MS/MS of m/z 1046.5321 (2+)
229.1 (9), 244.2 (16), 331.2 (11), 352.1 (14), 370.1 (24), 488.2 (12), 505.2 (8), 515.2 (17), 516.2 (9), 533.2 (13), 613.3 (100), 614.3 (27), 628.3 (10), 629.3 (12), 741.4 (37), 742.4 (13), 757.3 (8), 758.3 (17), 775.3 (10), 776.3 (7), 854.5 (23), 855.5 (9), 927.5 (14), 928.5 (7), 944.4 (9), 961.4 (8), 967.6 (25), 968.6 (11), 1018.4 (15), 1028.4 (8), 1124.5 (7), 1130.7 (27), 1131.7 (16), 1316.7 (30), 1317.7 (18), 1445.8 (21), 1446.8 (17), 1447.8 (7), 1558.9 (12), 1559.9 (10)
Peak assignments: none
Sequence: no reliable match

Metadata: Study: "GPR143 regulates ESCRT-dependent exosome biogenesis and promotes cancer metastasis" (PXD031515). The sample was obtained from Homo sapiens. The peptides were measured on Q Exactive. Fragment masses are of low resolution, good to about 0.5 m/z.